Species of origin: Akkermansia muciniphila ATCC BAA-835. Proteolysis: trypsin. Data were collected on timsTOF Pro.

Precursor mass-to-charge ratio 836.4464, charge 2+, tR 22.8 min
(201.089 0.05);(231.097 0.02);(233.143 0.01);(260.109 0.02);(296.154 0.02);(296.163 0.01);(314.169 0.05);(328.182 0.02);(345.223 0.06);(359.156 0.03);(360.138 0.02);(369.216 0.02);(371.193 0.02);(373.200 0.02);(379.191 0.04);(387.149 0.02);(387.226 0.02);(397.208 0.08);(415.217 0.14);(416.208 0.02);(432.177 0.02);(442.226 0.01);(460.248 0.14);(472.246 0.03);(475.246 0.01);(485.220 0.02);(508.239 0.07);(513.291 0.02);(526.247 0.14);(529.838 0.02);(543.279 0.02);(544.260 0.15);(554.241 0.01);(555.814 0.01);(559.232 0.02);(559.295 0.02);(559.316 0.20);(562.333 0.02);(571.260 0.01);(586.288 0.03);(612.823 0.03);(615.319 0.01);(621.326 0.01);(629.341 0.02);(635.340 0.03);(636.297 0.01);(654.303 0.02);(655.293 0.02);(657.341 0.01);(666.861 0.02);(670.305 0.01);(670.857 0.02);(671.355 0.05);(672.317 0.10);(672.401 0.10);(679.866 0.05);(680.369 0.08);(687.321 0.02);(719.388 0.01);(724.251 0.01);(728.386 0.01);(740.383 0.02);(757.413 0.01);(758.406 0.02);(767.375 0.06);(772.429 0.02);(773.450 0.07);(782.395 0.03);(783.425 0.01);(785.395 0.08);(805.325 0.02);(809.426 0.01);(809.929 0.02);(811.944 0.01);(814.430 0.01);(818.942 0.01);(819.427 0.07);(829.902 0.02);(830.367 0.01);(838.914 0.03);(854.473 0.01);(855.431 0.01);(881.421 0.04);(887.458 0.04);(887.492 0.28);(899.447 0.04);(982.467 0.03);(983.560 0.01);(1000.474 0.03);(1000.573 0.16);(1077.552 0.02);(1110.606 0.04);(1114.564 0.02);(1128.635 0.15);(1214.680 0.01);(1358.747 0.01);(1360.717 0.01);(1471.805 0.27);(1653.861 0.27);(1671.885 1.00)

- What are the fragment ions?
    345.223 y3 +AVR
  460.248 y4 +D
  559.316 y5 +V
  672.401 y6 +I
  773.450 y7 +T
  387.226 y7 2+
  887.492 y8 +N
  1000.573 y9 +L
  1128.635 y10 +Q
  629.341 y11 2+ +E
  679.866 y12 2+ +T
  1471.805 y13 +L
  201.089 b2 +EA
  314.169 b3 +L
  415.217 b4 +T
  544.260 b5 +E
  672.317 b6 +Q
  785.395 b7 +L
  899.447 b8 +N
  983.560 y9-NH3
  555.814 y10-H2O 2+
  670.857 y12-H2O 2+
  671.355 y12-NH3 2+
  296.163 b3-H2O
  397.208 b4-H2O
  526.247 b5-H2O
  654.303 b6-H2O
  655.293 b6-NH3
  1671.885 prec
  231.097 TE internal
  359.156 TEQ internal
  371.193 EQL internal

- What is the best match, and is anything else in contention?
  EALTEQLNTIVDAVR, almost certain